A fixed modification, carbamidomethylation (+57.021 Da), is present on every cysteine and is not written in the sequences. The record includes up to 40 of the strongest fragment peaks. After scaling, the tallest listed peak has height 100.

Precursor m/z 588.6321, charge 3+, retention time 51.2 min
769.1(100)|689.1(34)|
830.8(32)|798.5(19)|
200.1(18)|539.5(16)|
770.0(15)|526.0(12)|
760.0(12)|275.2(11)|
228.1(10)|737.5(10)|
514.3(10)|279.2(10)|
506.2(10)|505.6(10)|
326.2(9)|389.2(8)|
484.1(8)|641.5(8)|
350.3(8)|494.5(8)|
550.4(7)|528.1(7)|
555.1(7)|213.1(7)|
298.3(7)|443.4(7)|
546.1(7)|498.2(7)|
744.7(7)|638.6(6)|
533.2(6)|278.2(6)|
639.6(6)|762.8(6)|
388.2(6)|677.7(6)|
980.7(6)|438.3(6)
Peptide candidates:
* NLCTWTILM[+15.9949]KPDQK: moderate, 70%
Peak assignments: 275.2 is y2 +QK | 438.3 is y7^2 | 638.6 is y10^2 +WTI | 689.1 is y11^2 +T | 769.1 is y12^2 +C | 228.1 is b2 +NL | 388.2 is b3 +C | 760.0 is y12-18^2 | 200.1 is a2

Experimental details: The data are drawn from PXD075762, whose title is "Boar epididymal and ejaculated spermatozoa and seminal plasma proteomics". Source species: Sus scrofa domesticus. The sample: strain: Pietrain; material: ejaculated spermatozoa; health: mature fertile; fraction: gel band 17; extract: SDS extraction, SDS-PAGE in-gel tryptic digest. For digestion, trypsin was used. Acquisition details: instrument LTQ Orbitrap Velos, fragmentation CID. Expect fragment mass errors of up to 0.5 m/z.